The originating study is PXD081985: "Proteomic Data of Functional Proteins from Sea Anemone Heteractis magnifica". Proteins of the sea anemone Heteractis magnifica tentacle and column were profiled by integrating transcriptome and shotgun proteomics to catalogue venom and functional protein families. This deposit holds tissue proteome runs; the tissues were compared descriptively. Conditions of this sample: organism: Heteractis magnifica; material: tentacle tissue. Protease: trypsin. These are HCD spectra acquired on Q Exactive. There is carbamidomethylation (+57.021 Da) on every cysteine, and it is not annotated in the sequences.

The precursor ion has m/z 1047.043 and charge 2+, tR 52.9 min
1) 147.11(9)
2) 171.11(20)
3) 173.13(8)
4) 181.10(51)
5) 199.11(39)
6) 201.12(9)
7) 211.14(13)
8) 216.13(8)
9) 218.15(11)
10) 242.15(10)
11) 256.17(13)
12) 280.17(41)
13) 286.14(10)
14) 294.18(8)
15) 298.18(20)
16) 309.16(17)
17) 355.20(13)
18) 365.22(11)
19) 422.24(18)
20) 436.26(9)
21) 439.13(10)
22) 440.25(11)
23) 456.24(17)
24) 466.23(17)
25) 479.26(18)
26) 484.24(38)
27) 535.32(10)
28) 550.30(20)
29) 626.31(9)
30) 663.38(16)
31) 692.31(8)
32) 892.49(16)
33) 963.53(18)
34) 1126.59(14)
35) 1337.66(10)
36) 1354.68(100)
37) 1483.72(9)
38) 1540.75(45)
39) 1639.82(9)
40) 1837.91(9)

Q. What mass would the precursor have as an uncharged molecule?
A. Multiplying (m/z − 1.00728) by 2 gives a neutral mass of 2092.071 Da.

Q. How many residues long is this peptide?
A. Peptide length = 20 residues.

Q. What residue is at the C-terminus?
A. Lysine, i.e. K.

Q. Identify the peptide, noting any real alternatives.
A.
1) AALPTVGEPMYATQLANFAK (confidence 99%)

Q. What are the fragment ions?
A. 147.11 y(1), 218.15 y(2), 365.22 y(3), 479.26 y(4), 550.30 y(5), 663.38 y(6), 892.49 y(8), 963.53 y(9), 1126.59 y(10), 1354.68 y(12), 1483.72 y(13), 1540.75 y(14), 1639.82 y(15), 1837.91 y(17), 256.17 b(3), 201.12 y(2)-NH3, 1337.66 y(12)-NH3, 436.26 b(5)-H2O, 535.32 b(6)-H2O, 171.11 internal PT-CO, 181.10 internal PT-H2O, 199.11 internal PT, 211.14 internal LP, 242.15 internal QL, 280.17 internal PTV-H2O, 286.14 internal VGE, 298.18 internal PTV, 355.20 internal PTVG, 484.24 internal PTVGE, 692.31 internal PMYATQ